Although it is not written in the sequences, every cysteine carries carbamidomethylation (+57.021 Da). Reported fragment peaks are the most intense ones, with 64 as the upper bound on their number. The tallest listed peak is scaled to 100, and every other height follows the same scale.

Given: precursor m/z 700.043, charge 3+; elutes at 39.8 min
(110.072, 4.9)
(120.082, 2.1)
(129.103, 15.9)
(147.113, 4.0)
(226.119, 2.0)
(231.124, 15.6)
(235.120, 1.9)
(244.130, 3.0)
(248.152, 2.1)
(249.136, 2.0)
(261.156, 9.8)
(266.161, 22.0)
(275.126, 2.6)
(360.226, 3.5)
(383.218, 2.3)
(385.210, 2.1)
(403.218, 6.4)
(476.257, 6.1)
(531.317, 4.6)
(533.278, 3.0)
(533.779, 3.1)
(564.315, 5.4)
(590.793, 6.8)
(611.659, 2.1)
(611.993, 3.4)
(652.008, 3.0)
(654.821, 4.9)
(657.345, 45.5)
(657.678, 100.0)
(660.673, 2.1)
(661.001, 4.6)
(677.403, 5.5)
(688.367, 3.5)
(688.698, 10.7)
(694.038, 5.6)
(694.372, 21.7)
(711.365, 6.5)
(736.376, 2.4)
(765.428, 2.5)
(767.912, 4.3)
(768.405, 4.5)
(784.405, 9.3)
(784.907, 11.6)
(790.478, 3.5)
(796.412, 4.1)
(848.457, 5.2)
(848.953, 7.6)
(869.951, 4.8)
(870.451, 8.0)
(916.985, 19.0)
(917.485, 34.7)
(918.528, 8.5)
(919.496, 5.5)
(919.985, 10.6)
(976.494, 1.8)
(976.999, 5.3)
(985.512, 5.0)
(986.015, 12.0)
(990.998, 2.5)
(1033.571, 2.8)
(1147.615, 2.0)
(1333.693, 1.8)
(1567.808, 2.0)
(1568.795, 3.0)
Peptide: KHHKPHWNDGAILGFVNK (confidence 0.99)
Elemental formula: C97H144N30O23 | Calculated monoisotopic mass: 2097.1021 Da | Source protein: Signal transducer and activator of transcription 5A (STAT5A, P42229) | Protein's organism: Homo sapiens
Labelled peaks: y1 = 147.113; y2 = 261.156; y3 = 360.226; y5 = 564.315; y6 = 677.403; y7 = 790.478; y10 = 1033.571; y11 = 1147.615; y12 = 1333.693; y14 = 1567.808; y14(2+) = 784.405; y15(2+) = 848.457; y16(2+) = 916.985; y16(3+) = 611.659; y17(2+) = 985.512; y17(3+) = 657.345; b2 = 266.161; b3 = 403.218; b4 = 531.317; b6 = 765.428; b6(2+) = 383.218; b7(2+) = 476.257; b8(2+) = 533.278; b9(2+) = 590.793; b11(2+) = 654.821; b12(2+) = 711.365; b13(2+) = 767.912; b14(2+) = 796.412; b15(2+) = 869.951; b16(2+) = 919.496; y1-H2O = 129.103; y2-NH3 = 244.130; y17-NH3(2+) = 976.999; b2-H2O = 248.152; b2-NH3 = 249.136; b3-H2O = 385.210; precursor-H2O(3+) = 694.038; precursor-NH3(3+) = 694.372; int PH = 235.120; int HH = 275.126; Imm-H = 110.072; Imm-F = 120.082; b8(2+) isotope = 533.779; y16(3+) isotope = 611.993; y17(3+) isotope = 657.678; y14(2+) isotope = 784.907; y15(2+) isotope = 848.953; b15(2+) isotope = 870.451; y16(2+) isotope = 917.485

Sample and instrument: Sample source (organism): Homo sapiens. Digestion was done with trypsin. Precursors were fragmented using HCD.